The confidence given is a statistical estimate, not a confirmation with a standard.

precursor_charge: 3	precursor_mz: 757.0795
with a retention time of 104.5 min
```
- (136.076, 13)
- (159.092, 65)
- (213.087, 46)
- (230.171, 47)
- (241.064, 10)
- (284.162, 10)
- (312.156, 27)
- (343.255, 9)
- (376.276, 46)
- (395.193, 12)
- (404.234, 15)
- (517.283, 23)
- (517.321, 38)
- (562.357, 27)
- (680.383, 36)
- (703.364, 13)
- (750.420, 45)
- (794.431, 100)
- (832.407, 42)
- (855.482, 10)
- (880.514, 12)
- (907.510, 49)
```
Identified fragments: imm Y = 136.076; imm W = 159.092; PD internal = 213.087; intact tag = 230.171; PDV internal = 312.156; y1 = 376.276; b2 = 404.234; b3 = 517.321; y2 = 562.357; b4 = 680.383; y4 = 750.420; b5 = 794.431; b6 = 907.510
Plausible peptides:
#1 (+229.16)-SSIYNIPDVTSLGMWK(+229.16) - 99%
Modified residues: a TMT 6/10/11-plex tag on the N-terminus and a TMT 6/10/11-plex tag on K16 | Explained intensity: 80% | Organism: Danio rerio | Neutral mass: 2268.217 Da

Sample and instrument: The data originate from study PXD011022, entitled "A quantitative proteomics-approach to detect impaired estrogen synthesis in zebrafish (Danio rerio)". Sample source (organism): Danio rerio. The proteins had been digested by trypsin. Spectra were acquired on Q Exactive.